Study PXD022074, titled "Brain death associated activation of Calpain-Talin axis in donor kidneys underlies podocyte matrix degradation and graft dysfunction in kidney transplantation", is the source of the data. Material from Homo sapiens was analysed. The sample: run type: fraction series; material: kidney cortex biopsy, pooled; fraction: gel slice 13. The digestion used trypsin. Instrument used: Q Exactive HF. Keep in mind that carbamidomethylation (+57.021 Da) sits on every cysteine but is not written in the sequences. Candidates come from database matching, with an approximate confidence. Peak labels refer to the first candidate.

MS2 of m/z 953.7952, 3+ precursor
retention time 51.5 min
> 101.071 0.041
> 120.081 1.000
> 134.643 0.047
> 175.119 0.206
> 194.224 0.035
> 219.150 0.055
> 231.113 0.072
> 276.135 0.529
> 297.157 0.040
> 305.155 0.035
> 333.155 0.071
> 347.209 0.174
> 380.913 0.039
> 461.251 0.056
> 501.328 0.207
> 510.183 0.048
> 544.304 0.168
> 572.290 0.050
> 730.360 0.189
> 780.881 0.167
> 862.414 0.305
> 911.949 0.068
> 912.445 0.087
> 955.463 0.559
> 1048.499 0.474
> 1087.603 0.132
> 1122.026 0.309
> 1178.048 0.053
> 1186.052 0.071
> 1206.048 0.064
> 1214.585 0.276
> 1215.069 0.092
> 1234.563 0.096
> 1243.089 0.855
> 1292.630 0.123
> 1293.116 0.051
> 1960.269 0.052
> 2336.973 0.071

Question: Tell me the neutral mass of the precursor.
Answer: Neutral mass: 2858.364 Da; formula: (m/z − 1.00728) × 3.

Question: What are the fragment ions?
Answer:
* 101.07 = a(2)
* 120.08 = imm(F)
* 175.12 = y(1)
* 276.14 = b(3)
* 333.16 = int(GQF)
* 501.33 = y(4)
* 544.30 = y(9)(2+)
* 730.36 = y(12)(2+)
* 780.88 = y(13)(2+)
* 862.41 = y(14)(2+)
* 911.95 = y(15)(2+)
* 912.45 = y(15)(2+) isotope
* 955.46 = y(16)(2+)
* 1048.50 = y(17)(2+)
* 1087.60 = y(9)
* 1122.03 = y(18)(2+)
* 1186.05 = y(19)(2+)
* 1214.59 = y(20)(2+)
* 1234.56 = y(21)-17(2+)
* 1243.09 = y(21)(2+)
* 1292.63 = y(22)(2+)

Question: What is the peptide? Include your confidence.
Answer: AGFVGGQFWSVYTPCDTQNKDAVRR
P(correct): 99%

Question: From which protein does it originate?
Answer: Dipeptidase 1 (DPEP1, P16444), residues 73 to 97.

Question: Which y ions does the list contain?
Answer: y1, y4, y9, y12, y13, y14, y15, y16, y17, y18, y19, y20, y21 and y22.

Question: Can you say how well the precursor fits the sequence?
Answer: From the calculated m/z, 953.7926, an error of +2.8 ppm follows.

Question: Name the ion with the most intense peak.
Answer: The signal at m/z 120.081 is annotated imm(F): the immonium ion of phenylalanine.